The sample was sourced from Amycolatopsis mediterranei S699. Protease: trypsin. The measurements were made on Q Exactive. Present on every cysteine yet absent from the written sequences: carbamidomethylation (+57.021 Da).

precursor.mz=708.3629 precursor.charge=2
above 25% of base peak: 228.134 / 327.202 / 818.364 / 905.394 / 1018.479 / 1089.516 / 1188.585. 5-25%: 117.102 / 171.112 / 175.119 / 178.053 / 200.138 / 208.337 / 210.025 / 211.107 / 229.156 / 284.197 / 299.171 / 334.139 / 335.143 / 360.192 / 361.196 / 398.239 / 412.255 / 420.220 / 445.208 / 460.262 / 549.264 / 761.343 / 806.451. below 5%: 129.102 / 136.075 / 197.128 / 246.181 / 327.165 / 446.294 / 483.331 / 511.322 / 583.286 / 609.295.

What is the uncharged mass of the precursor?
Subtract 1.00728 from the m/z and multiply the result by 2: 1414.711 Da.

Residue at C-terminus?
Arginine, symbol R.

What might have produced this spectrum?
VQVALSGPDETGSR
Probability: 99%
Next best: -

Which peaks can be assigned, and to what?
171.112: internal VA
175.119: y1
200.138: a2
211.107: b2-17
228.134: b2
284.197: internal VAL
299.171: internal QVA
327.202: b3
398.239: b4
412.255: internal QVAL
420.220: y4
483.331: a5
511.322: b5
549.264: y5
761.343: y7
818.364: y8
905.394: y9
1018.479: y10
1089.516: y11
1188.585: y12

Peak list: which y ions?
y1, y4, y5, y7, y8, y9, y10, y11 and y12.

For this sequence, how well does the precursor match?
Referenced to the computed m/z of 708.3599, the error is +4.3 ppm.

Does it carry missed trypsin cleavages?
Zero missed sites.